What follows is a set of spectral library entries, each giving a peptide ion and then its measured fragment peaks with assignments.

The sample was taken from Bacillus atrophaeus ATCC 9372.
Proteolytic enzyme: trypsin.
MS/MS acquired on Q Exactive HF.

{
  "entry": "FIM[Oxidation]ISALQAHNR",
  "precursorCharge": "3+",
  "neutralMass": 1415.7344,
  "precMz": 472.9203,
  "peakList": [[101.07, 14, "imm Q"], [110.07, 23, "imm H"], [120.08, 100, "imm F"], [129.10, 70], [130.09, 10], [136.08, 55], [143.12, 9], [147.11, 15], [169.13, 8], [173.13, 8], [175.12, 19, "y1"], [197.13, 11], [233.13, 30, "IM[Oxidation]-CO internal"], [233.16, 84, "a2"], [249.16, 9], [261.13, 11, "IM[Oxidation] internal"], [261.16, 19, "b2"], [289.16, 9, "y2"], [329.19, 12], [369.70, 8, "y6²⁺"], [418.20, 24], [424.23, 9], [426.22, 17, "y3"], [430.24, 10], [448.74, 13, "y8²⁺"], [497.26, 26, "y4"], [505.28, 15, "y9²⁺"], [530.26, 11], [533.23, 20], [534.23, 11], [578.80, 10, "y10²⁺"], [625.31, 23, "y5"], [644.85, 10], [685.36, 58], [738.39, 14, "y6"], [809.44, 10, "y7"], [813.46, 13], [832.44, 13], [896.46, 36, "y8"], [921.44, 12]]
}
Probability correct: 99%

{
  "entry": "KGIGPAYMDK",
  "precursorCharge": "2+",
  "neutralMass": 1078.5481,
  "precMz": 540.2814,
  "peakList": [[84.08, 100, "imm K-NH3"], [86.10, 12, "imm L/I"], [101.11, 10, "a1"], [104.05, 8, "imm M"], [129.10, 76, "y1-H2O"], [130.09, 18, "y1-NH3"], [136.08, 6, "imm Y"], [143.12, 22], [147.11, 29, "y1"], [166.06, 7], [169.10, 8, "b2-NH3"], [186.12, 9, "b2"], [226.12, 7, "GPA internal"], [235.12, 25], [262.14, 23, "y2"], [271.21, 6, "a3"], [281.20, 6, "b3-H2O"], [299.21, 9, "b3"], [393.18, 11, "y3"], [405.23, 10], [405.74, 25], [410.73, 7], [445.75, 7], [453.76, 8], [454.26, 45], [531.28, 6], [531.77, 11, "precursor-NH3²⁺"], [556.24, 10, "y4"], [635.25, 6], [672.40, 9], [673.41, 15], [687.38, 8, "b7"], [724.33, 11, "y6"], [781.35, 37, "y7"], [810.46, 6], [818.42, 9, "b8"], [894.44, 10, "y8"], [907.51, 8], [933.45, 12, "b9"], [951.46, 32, "y9"]]
}
Probability correct: 99%

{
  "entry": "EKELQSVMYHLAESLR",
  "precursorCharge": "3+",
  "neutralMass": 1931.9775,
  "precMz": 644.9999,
  "peakList": [[136.08, 50, "imm Y"], [143.12, 19], [147.11, 18], [157.13, 21], [159.09, 19], [173.13, 15], [175.12, 29, "y1"], [197.13, 17], [222.12, 14], [240.13, 67, "b2-H2O"], [351.17, 24], [369.17, 31, "b3-H2O"], [375.24, 15, "y3"], [387.19, 30, "b3"], [413.23, 29, "y7²⁺"], [482.26, 17, "b4-H2O"], [504.28, 16, "y4"], [560.79, 14], [575.32, 96, "y5"], [576.31, 21], [609.81, 16, "y10²⁺"], [610.32, 17, "b5-H2O"], [639.00, 20, "precursor-H2O³⁺"], [639.33, 44, "precursor-NH3³⁺"], [653.34, 49, "y11²⁺"], [688.40, 100, "y6"], [708.35, 25, "y12-H2O²⁺"], [708.85, 46, "y12-NH3²⁺"], [717.36, 16, "y12²⁺"], [773.90, 27, "y13²⁺"], [774.39, 15], [825.46, 66, "y7"], [826.45, 21], [838.42, 29, "y14²⁺"], [838.92, 32, "y14²⁺ iso1"], [988.52, 62, "y8"], [989.51, 24], [1078.56, 15], [1119.56, 54, "y9"], [1305.66, 19, "y11"]]
}
Probability correct: 99%